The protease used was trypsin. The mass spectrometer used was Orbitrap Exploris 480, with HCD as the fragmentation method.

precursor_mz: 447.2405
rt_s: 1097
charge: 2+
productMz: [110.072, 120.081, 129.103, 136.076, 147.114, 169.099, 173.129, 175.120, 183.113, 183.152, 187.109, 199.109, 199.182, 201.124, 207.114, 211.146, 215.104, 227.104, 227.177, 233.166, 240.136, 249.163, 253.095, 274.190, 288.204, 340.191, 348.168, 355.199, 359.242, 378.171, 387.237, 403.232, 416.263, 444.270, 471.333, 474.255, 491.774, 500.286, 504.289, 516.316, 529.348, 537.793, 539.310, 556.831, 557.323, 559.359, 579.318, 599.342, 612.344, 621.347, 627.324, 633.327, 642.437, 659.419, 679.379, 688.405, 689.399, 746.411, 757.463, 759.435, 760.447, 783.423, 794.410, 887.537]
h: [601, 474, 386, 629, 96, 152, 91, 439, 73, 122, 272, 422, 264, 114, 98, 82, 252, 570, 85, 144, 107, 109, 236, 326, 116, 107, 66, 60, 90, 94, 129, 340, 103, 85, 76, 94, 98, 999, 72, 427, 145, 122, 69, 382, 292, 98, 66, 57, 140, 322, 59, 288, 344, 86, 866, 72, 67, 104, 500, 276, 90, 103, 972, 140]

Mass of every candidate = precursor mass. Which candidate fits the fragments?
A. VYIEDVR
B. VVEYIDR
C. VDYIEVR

Candidate C, VDYIEVR. Matching b and y ions: 3 for A, 4 for B and 9 for C.

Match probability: 99%
Peak annotations: 136.076: imm. Y, 175.120: y1, 187.109: a2, 215.104: b2, 274.190: y2, 340.191: y5(2+), 378.171: b3, 403.232: y3, 516.316: y4, 679.379: y5, 794.410: y6
Likely co-fragmented peptide: LLPEKAETVLAR (3+), giving 227.177: b2, 359.242: y3, 559.359: y5, 688.405: y6, 759.435: y7, 887.537: y8